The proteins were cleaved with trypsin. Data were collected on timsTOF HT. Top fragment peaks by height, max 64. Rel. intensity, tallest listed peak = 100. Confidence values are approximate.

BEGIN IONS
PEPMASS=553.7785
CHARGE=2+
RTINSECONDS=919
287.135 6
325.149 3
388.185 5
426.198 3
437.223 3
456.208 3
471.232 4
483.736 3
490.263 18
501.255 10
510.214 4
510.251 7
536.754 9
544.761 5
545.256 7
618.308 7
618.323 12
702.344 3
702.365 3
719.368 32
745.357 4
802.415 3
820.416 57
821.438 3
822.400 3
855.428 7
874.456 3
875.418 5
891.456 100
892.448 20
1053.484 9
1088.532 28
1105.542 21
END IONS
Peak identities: 287.14 -> b3 | 388.19 -> b4 | 437.22 -> y8-H2O++ | 490.26 -> y4 | 501.26 -> y9-H2O++ | 545.26 -> prec-NH3++ | 618.32 -> y5 | 702.34 -> y6-NH3 | 719.37 -> y6 | 802.42 -> y7-H2O | 820.42 -> y7 | 891.46 -> y8
Proposed sequence: SQATTQTNQK
Conf.: almost certain
Monoisotopic mass: 1105.5364 Da
Intensity explained: 62%
Bonds covered: 5 of 9
Neutral mass: 1105.542 Da